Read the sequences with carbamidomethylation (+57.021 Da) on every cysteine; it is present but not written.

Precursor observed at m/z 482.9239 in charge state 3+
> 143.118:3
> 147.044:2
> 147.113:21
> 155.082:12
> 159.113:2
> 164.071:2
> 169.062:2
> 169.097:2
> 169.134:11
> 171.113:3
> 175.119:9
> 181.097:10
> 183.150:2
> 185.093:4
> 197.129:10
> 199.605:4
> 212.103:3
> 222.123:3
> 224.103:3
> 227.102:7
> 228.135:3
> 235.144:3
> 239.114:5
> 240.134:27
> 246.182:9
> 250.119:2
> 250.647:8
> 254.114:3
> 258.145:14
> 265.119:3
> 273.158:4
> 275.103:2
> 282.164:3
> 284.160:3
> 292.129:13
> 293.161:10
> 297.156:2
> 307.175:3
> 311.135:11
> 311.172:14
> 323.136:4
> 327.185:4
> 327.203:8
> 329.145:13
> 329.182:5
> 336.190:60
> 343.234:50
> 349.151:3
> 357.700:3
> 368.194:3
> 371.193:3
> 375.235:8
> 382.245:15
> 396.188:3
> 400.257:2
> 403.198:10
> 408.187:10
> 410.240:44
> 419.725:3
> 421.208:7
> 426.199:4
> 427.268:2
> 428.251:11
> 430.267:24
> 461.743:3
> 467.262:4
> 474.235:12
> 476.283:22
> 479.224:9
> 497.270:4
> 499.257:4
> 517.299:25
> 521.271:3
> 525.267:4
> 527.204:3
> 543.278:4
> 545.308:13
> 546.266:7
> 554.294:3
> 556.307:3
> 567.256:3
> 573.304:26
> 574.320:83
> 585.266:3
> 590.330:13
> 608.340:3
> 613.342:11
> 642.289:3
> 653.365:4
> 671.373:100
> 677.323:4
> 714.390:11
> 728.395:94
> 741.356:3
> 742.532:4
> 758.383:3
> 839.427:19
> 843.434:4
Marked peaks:
143.118,internal AV-CO
147.113,y1
155.082,internal GP
169.134,internal PV-CO
171.113,internal AV
185.093,internal SP
197.129,internal PV
212.103,internal GPG
240.134,b2-H2O
246.182,y2
258.145,b2
284.160,internal SPV
292.129,internal YQ
311.172,b3-H2O
327.185,y7-H2O^2+
329.145,internal PGSS
329.182,b3
336.190,y7^2+
343.234,y3
349.151,internal YQG
371.193,internal SSPV
400.257,a4
410.240,b4-H2O
419.725,y9-H2O^2+
426.199,internal PGSSP
428.251,b4
430.267,y4
517.299,y5
525.267,internal PGSSPV
556.307,y6-H2O
573.304,b5-H2O
574.320,y6
653.365,y7-H2O
671.373,y7
728.395,y8
758.383,b7-H2O
839.427,y9-NH3
Candidate: EKAVYQGPGSSPVK
ID confidence: secure, 99%
Mods: none
Elemental formula: C64H103N17O21
Calculated monoisotopic mass: 1445.7514 Da
Precursor error: -1.1 ppm
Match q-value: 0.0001
Protein's organism: Mus musculus
Stretches of unproven order: E1-K2, Y5-Q6

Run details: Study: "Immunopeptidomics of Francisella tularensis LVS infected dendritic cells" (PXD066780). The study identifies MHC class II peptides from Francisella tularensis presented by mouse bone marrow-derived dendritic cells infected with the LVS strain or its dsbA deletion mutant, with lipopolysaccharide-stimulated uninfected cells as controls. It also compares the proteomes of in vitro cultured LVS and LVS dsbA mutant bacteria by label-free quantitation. There was no protease digestion in this experiment. Instrument = Q Exactive.